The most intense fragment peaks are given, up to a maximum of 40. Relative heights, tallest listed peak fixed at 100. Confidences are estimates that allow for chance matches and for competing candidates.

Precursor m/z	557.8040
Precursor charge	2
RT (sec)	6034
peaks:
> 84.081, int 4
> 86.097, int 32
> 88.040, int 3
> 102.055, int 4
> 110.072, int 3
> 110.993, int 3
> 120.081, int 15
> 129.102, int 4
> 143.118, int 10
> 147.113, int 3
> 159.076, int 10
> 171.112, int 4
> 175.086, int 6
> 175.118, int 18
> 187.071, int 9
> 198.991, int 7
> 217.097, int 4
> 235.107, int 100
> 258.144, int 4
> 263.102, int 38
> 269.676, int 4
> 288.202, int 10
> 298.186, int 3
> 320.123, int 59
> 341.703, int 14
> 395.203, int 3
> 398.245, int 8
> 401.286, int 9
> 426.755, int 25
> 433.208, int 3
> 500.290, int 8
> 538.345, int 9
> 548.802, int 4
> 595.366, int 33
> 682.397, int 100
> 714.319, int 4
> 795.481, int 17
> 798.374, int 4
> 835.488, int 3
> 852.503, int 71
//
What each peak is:
mz,ion
175.118,y1
288.202,y2
401.286,y3
538.345,y4
595.366,y5
298.186,y5++
682.397,y6
341.703,y6++
795.481,y7
398.245,y7++
852.503,y8
426.755,y8++
500.290,y9++
263.102,b2
320.123,b3
433.208,b4
714.319,b7
88.040,a1
235.107,a2
548.802,precursor-H2O++
143.118,internal-GL-CO
171.112,internal-GL
258.144,internal-GLS
395.203,internal-LSGH
86.097,immonium L/I
110.072,immonium H
120.081,immonium F
Peptide call: DFGLSGHILR - 99%
Modified residues: none
Chemical formula: C50H79N15O14
Calculated monoisotopic mass: 1113.5931 Da
Precursor error: +0.3 ppm
Explained intensity: 90%
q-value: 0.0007
From protein: Small ribosomal subunit protein uS14c (rps14, P56804)
Position in protein: 75-84
Species: Arabidopsis thaliana
Measured neutral mass: 1113.593 Da

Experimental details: Origin (species): Arabidopsis thaliana. Recorded for this sample: material: seedling nuclei; time: 10 days old; genotype: DEK3 T313A-GFP (phospho-null); treatment: GFP immunoprecipitation; extract: anti-GFP pull-down of cross-linked nuclear extract. Protein digestion was performed with trypsin. Instrument: Q Exactive (fragmentation by HCD).